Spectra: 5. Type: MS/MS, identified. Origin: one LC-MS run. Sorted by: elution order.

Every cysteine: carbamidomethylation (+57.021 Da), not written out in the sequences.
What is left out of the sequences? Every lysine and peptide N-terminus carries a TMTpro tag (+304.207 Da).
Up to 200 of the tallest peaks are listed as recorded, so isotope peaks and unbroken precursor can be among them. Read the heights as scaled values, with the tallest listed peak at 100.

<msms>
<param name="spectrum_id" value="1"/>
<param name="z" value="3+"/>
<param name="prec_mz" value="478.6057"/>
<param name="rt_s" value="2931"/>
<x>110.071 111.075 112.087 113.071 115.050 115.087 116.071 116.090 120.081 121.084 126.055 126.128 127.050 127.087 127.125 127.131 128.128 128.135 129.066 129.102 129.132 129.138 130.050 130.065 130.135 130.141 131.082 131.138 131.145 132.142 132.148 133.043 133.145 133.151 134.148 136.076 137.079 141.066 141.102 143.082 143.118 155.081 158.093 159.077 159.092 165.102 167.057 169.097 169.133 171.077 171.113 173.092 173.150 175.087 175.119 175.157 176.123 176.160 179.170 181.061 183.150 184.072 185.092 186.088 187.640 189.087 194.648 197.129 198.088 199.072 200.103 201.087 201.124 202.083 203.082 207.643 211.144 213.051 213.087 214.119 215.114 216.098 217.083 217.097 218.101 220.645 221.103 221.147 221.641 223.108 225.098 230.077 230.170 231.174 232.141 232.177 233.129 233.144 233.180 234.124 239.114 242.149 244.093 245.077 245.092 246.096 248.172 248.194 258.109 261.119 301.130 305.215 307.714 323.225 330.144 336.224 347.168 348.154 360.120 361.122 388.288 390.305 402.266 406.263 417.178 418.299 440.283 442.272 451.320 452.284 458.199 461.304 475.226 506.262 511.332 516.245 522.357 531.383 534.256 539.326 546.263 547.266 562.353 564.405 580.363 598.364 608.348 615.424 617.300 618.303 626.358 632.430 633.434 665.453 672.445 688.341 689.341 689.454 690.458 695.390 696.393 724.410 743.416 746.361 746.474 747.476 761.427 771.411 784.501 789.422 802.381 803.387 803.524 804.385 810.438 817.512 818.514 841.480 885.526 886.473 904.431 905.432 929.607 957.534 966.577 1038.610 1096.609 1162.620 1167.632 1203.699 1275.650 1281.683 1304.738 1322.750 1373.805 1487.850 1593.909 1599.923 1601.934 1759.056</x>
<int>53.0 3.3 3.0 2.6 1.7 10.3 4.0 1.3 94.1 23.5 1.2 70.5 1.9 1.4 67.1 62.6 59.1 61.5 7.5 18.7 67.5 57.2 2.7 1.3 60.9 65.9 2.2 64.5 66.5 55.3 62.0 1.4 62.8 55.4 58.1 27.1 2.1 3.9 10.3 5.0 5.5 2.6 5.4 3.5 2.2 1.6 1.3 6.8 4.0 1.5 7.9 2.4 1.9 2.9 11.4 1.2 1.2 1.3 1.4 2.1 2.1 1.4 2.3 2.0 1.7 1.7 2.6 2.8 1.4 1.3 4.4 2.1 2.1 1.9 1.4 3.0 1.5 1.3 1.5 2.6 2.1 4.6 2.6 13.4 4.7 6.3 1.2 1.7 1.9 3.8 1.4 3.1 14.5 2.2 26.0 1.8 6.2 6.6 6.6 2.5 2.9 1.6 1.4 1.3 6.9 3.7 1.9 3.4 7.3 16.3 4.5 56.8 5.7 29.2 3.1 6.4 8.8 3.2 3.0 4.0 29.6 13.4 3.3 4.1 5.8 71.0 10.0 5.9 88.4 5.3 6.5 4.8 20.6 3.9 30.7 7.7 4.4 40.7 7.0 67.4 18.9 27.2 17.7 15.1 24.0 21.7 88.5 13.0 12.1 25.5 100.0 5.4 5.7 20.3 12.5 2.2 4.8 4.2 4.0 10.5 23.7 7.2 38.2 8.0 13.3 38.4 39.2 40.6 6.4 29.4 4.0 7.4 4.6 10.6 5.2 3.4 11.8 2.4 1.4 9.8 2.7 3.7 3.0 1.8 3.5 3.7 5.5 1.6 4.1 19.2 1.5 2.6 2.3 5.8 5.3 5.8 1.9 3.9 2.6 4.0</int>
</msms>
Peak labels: immonium R-NH3 = 112.087, reporter ion = 126.128, reporter ion = 127.125, reporter ion = 127.131, reporter ion = 128.128, reporter ion = 128.135, reporter ion = 129.132, reporter ion = 129.138, reporter ion = 130.135, reporter ion = 130.141, reporter ion = 131.138, reporter ion = 131.145, reporter ion = 132.142, reporter ion = 132.148, reporter ion = 133.145, reporter ion = 133.151, reporter ion = 134.148, y1-NH3 = 158.093, y1 = 175.119, y1 M+1 = 176.123, y2-NH3 = 215.114, y2 = 232.141, y2 M+1 = 233.144, tag ion = 305.215, y3-NH3 = 330.144, y3 = 347.168, a1 = 390.305, b1 = 418.299, y4-NH3 = 458.199, y4 = 475.226, b2 = 531.383, y5 = 546.263, y6 = 617.300, b3 = 632.430, y7 = 688.341, b4 = 689.454, b5 = 746.474, y9 = 802.381, b6 = 817.512
Match: IITGGAAAQDGR (confidence 0.99)
Mass error: -0.4 ppm
Backbone bonds with an ion: 11 of 11
Organism: Rattus norvegicus

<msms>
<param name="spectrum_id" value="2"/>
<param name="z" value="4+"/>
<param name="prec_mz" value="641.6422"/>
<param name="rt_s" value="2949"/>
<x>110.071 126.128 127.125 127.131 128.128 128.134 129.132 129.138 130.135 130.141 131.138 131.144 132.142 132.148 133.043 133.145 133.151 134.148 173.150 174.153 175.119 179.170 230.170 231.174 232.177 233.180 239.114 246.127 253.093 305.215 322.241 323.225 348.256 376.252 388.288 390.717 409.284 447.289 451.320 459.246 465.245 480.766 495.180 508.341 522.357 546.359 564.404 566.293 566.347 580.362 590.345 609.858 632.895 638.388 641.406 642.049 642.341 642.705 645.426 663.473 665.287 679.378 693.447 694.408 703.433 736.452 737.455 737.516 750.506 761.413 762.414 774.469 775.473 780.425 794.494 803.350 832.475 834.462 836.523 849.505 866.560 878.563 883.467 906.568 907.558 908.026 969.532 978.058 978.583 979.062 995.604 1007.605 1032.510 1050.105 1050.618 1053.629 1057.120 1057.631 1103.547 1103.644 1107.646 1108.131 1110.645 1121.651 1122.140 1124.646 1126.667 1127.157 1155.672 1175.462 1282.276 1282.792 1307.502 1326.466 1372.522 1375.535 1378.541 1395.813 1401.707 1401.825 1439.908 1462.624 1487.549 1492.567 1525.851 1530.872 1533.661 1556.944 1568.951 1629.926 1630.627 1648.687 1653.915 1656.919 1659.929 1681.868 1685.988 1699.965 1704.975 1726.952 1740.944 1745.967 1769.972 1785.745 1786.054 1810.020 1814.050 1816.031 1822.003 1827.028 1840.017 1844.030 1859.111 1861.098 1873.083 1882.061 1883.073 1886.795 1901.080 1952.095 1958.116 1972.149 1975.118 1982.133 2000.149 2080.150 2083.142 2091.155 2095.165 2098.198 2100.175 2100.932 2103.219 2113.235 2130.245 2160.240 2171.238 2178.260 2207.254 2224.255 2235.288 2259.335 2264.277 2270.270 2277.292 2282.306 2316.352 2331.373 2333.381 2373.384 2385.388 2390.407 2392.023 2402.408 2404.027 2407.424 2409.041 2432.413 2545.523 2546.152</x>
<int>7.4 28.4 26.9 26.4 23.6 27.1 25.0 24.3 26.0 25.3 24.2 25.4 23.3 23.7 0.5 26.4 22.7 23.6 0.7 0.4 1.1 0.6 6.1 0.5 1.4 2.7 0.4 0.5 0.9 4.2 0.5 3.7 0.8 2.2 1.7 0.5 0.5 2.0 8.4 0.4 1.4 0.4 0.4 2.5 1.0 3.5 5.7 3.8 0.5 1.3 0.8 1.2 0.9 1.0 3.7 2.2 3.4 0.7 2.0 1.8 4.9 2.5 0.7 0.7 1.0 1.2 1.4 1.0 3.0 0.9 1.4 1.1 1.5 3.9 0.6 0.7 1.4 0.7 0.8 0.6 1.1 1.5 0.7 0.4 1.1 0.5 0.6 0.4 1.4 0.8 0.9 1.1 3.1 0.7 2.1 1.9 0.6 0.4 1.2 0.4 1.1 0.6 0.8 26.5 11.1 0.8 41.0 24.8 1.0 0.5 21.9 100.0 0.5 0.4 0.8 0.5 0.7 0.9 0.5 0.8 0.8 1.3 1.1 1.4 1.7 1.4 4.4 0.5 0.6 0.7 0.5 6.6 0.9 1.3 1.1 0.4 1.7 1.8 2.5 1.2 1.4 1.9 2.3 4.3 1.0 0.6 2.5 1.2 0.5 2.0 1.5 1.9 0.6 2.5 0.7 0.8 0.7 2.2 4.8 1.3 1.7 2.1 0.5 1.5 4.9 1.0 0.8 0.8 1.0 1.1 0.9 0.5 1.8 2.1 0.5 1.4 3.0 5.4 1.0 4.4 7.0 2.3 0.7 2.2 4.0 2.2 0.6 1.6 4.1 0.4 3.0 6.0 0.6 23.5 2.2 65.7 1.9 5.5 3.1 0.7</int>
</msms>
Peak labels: reporter ion = 126.128, reporter ion = 127.125, reporter ion = 127.131, reporter ion = 128.128, reporter ion = 128.134, reporter ion = 129.132, reporter ion = 129.138, reporter ion = 130.135, reporter ion = 130.141, reporter ion = 131.138, reporter ion = 131.144, reporter ion = 132.142, reporter ion = 132.148, reporter ion = 133.145, reporter ion = 133.151, reporter ion = 134.148, tag ion = 305.215, y1 = 451.320, y2 = 564.404, y3 = 663.473, b1 = 737.516, y4 = 750.506, y9^2 = 849.505, b2 = 866.560, y5 = 878.563, b3-NH3 = 978.583, b3 = 995.604, y6 = 1007.605, b10^2 = 1057.120, b4 = 1124.646, p^2 = 1282.276, y7 = 1439.908, b5 = 1556.944, y8 = 1568.951, b6 = 1685.988, a7 = 1786.054, y10-NH3 = 1810.020, b7 = 1814.050, y10 = 1827.028, a8 = 1873.083, b8 = 1901.080, a9 = 1972.149, b9-H2O = 1982.133, b9 = 2000.149, b10 = 2113.235
Match: KEEEKEQSVLK (confidence 0.90)
Mass error: +0.9 ppm
Backbone bonds with an ion: 10 of 10
Organism: Rattus norvegicus

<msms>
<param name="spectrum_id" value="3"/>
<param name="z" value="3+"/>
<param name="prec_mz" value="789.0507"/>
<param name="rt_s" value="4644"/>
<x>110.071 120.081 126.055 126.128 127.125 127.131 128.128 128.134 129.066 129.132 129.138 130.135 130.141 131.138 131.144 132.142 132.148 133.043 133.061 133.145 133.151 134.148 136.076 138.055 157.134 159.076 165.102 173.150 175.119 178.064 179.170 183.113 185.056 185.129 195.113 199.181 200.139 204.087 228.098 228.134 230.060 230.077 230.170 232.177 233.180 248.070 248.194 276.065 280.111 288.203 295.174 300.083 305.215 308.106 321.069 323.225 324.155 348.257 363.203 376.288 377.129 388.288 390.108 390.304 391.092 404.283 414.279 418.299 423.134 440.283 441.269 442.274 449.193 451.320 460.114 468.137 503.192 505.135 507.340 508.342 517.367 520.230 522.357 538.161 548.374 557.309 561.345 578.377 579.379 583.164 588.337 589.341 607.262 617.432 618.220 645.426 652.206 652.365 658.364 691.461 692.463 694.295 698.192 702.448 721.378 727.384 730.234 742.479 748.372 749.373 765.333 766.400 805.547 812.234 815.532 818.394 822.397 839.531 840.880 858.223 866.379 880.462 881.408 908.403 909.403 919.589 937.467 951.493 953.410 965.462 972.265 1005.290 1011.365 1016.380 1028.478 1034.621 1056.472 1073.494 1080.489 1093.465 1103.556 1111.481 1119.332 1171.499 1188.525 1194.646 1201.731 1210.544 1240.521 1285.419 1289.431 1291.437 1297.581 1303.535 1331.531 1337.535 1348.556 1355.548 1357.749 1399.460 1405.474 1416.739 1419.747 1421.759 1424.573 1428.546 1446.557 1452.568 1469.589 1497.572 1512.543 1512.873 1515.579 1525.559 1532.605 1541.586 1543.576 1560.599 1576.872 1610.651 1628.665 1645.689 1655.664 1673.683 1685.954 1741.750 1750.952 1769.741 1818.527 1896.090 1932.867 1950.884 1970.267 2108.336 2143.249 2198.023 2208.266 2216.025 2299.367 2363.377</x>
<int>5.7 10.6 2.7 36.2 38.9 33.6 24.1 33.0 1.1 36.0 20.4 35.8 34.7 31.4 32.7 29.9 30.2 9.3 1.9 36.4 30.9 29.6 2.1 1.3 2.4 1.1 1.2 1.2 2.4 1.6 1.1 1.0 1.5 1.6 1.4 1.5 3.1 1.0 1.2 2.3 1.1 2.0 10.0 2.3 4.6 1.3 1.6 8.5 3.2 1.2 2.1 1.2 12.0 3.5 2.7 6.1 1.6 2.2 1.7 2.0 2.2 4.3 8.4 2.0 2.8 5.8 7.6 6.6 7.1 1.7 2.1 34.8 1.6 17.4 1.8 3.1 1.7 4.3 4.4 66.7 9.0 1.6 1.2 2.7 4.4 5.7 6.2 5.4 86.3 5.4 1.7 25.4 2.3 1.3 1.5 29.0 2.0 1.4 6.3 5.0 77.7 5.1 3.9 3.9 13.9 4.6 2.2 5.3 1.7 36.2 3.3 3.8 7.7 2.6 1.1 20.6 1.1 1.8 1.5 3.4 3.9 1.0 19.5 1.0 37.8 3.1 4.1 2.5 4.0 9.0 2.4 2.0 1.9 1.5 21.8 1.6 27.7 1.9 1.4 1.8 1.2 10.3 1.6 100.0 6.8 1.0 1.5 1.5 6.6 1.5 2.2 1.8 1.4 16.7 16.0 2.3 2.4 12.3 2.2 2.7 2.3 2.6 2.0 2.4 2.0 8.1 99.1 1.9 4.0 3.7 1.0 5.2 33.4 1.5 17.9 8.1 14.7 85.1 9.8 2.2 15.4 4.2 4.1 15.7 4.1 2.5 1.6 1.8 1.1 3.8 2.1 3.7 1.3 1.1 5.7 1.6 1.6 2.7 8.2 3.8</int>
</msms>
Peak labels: immonium H = 110.071, immonium F = 120.081, reporter ion = 126.128, reporter ion = 127.125, reporter ion = 127.131, reporter ion = 128.128, reporter ion = 128.134, AG internal = 129.066, reporter ion = 129.132, reporter ion = 129.138, reporter ion = 130.135, reporter ion = 130.141, reporter ion = 131.138, reporter ion = 131.144, reporter ion = 132.142, reporter ion = 132.148, immonium C(cam) = 133.043, reporter ion = 133.145, reporter ion = 133.151, reporter ion = 134.148, LA-CO internal = 157.134, LA internal = 185.129, NI-CO internal = 200.139, NI internal = 228.134, DN internal = 230.077, DC-CO internal = 248.070, DC internal = 276.065, FC-CO internal = 280.111, b2^2 = 295.174, tag ion = 305.215, FC internal = 308.106, CC internal = 321.069, CDN internal = 390.108, DCD internal = 391.092, a1 = 414.279, CFD internal = 423.134, b1 = 442.274, y1 = 451.320, FCC internal = 468.137, CDNI internal = 503.192, DCDN internal = 505.135, y2 = 508.342, FDCD internal = 538.161, a2 = 561.345, y3 = 579.379, CCFD internal = 583.164, b2 = 589.341, y4 = 692.463, a3 = 721.378, b3 = 749.373, y5 = 805.547, a4 = 881.408, b4 = 909.403, y6 = 919.589, a5 = 1028.478, y7 = 1034.621, b5 = 1056.472, b6 = 1171.499, y8 = 1194.646, a7 = 1303.535, b7 = 1331.531, b8-H2O = 1428.546, b8 = 1446.557, a9 = 1532.605, b9-NH3 = 1543.576, b9 = 1560.599, a10 = 1645.689, b10-H2O = 1655.664, b10 = 1673.683, b11-NH3 = 1769.741
Match: HFCCFDCDNILAGK (confidence 0.99)
Mass error: -0.3 ppm
Backbone bonds with an ion: 13 of 13

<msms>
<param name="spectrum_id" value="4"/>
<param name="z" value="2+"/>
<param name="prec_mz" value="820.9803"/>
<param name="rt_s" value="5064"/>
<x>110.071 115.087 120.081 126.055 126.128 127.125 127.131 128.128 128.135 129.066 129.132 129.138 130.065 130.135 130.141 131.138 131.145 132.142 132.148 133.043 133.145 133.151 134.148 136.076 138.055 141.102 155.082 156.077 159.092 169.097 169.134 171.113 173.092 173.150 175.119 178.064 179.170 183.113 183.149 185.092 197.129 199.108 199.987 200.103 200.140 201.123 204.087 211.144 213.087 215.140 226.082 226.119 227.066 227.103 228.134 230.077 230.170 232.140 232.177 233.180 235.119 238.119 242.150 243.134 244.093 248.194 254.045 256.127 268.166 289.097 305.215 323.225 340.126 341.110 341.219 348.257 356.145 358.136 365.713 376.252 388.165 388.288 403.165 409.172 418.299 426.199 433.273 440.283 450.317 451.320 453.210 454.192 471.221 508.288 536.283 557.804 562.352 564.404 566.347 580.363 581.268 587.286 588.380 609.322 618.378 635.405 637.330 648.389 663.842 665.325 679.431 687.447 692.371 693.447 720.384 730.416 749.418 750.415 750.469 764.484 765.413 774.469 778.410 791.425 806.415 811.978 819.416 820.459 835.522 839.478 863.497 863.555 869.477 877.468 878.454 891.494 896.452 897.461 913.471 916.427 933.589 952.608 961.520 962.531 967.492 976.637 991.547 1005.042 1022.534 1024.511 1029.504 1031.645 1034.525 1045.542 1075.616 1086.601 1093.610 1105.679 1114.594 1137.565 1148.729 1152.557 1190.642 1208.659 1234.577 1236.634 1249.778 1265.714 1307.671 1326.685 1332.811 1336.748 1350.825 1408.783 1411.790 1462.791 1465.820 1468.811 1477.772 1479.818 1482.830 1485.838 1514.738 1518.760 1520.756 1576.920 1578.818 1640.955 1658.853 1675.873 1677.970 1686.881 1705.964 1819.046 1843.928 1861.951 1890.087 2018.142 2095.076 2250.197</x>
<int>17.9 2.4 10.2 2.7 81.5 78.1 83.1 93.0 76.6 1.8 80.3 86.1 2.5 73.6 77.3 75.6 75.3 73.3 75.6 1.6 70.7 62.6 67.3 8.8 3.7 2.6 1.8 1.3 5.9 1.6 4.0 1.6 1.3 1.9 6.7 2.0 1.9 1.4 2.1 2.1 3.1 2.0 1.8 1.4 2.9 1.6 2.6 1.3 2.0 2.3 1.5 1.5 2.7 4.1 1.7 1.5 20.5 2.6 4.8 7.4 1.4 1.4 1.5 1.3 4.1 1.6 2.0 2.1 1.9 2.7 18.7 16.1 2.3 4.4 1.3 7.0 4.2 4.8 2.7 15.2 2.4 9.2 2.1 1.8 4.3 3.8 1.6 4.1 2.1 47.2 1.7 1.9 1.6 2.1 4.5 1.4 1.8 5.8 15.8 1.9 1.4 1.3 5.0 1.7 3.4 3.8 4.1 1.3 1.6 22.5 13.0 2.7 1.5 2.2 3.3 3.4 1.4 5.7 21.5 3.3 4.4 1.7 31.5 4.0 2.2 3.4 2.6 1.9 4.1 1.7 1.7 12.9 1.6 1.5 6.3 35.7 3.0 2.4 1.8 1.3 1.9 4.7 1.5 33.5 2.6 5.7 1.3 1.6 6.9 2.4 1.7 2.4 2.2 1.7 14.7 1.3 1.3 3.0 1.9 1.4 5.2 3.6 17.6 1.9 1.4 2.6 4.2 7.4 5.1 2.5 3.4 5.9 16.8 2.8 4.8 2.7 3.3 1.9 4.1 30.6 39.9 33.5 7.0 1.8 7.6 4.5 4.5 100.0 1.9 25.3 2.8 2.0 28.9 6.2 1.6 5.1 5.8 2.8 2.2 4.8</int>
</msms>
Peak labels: reporter ion = 126.128, reporter ion = 127.125, reporter ion = 127.131, reporter ion = 128.128, reporter ion = 128.135, reporter ion = 129.132, reporter ion = 129.138, reporter ion = 130.135, reporter ion = 130.141, reporter ion = 131.138, reporter ion = 131.145, reporter ion = 132.142, reporter ion = 132.148, immonium C(cam) = 133.043, reporter ion = 133.145, reporter ion = 133.151, reporter ion = 134.148, tag ion = 305.215, a1 = 348.257, b1 = 376.252, CEL internal = 403.165, y1 = 451.320, a2 = 508.288, b2 = 536.283, y2 = 566.347, a3 = 637.330, b3 = 665.325, y3 = 679.431, a4 = 750.415, y4 = 750.469, b4 = 778.410, p-H2O^2 = 811.978, a5 = 863.497, y5 = 863.555, b5 = 891.494, b6 = 962.531, y6 = 976.637, b7 = 1075.616, y7 = 1105.679, b8 = 1190.642, y8 = 1265.714, p = 1640.955
Match: ACELLAIDK (confidence 0.99)
Mass error: -0.2 ppm
Backbone bonds with an ion: 8 of 8
Organism: Rattus norvegicus

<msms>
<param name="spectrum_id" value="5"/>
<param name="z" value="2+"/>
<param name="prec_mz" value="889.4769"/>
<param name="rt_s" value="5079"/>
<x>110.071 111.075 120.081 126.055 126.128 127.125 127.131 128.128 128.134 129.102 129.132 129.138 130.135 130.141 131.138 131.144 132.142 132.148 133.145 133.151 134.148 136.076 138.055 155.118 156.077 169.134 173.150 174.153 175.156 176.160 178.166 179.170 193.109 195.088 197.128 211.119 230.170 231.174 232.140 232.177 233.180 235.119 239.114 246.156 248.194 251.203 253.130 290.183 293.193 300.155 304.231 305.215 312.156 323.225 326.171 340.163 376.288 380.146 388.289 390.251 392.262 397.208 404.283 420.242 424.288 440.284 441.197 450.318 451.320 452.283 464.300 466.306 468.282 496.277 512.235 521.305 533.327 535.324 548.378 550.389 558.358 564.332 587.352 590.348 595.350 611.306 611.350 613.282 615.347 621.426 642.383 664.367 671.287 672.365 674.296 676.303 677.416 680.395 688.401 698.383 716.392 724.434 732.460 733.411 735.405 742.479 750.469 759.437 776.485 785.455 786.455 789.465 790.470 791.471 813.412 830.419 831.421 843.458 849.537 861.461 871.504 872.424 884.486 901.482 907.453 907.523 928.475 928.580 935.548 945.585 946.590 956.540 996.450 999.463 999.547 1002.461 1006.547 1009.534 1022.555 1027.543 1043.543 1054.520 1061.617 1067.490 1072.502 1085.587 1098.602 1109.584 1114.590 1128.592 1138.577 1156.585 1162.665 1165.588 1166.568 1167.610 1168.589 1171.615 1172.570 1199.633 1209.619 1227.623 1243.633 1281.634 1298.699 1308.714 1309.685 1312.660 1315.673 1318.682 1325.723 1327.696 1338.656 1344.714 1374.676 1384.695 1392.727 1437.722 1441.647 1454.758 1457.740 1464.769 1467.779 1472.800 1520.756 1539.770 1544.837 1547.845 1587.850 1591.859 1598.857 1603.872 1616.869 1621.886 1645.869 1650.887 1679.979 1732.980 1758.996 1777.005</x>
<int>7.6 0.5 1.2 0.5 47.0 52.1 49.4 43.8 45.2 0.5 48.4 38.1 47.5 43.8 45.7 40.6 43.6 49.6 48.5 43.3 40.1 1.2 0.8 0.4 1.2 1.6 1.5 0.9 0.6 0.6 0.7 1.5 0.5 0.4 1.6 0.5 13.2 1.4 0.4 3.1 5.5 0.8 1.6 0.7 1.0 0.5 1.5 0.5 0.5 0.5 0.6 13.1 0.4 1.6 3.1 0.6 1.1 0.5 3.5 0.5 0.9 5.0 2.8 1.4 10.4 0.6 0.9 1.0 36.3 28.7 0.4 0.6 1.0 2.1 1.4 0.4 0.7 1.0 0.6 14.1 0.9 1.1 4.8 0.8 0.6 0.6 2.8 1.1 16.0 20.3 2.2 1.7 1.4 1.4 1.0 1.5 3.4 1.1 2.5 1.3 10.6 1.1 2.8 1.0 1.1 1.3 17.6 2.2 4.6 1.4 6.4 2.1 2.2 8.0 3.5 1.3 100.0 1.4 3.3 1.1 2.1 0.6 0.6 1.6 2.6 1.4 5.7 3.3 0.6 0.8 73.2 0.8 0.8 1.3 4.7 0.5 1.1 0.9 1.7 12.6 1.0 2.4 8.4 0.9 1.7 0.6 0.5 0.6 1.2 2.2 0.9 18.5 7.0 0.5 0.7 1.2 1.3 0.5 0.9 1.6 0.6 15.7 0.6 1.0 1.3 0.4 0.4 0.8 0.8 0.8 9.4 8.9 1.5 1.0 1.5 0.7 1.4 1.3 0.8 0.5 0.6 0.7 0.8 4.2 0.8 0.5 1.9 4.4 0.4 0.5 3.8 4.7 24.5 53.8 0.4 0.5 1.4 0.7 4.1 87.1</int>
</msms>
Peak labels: immonium F = 120.081, reporter ion = 126.128, reporter ion = 127.125, reporter ion = 127.131, reporter ion = 128.128, reporter ion = 128.134, reporter ion = 129.132, reporter ion = 129.138, reporter ion = 130.135, reporter ion = 130.141, reporter ion = 131.138, reporter ion = 131.144, reporter ion = 132.142, reporter ion = 132.148, reporter ion = 133.145, reporter ion = 133.151, reporter ion = 134.148, tag ion = 305.215, a1 = 376.288, b1 = 404.283, y1 = 451.320, b2 = 535.324, y2 = 611.350, b3 = 664.367, y3 = 724.434, b4 = 735.405, y4 = 871.504, b6 = 907.453, y6 = 1043.543, b7 = 1054.520, y7 = 1114.590, b8 = 1167.610, y8 = 1243.633, y9 = 1374.676
Match: VMEAGDFICK (confidence 0.90)
Mass error: -0.4 ppm
Backbone bonds with an ion: 8 of 9
Organism: Rattus norvegicus
Probably mixed in: FYTDPVEAVK (2+, m/z 889.01): y2 = 550.389, b2 = 615.347, y3 = 621.426, b3 = 716.392, y4 = 750.469, b4 = 831.421, y5 = 849.537, b5 = 928.475, y6 = 946.590, b6 = 1027.543, y7 = 1061.617, b7 = 1156.585, y8 = 1162.665, b8 = 1227.623, y9 = 1325.723

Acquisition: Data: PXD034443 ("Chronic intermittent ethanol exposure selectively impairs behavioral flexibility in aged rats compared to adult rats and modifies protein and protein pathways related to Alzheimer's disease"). The biological material was derived from Rattus norvegicus. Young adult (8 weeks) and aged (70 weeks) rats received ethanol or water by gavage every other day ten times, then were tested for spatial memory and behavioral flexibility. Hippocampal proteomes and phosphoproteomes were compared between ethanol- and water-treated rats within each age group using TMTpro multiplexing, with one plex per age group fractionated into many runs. The sample: material: hippocampus; time: young adult (8 weeks old at start); tmt mix: ethanol gavage and water gavage rats; fraction: 4. Peptides were produced with trypsin as the protease. Instrument: Q Exactive HF.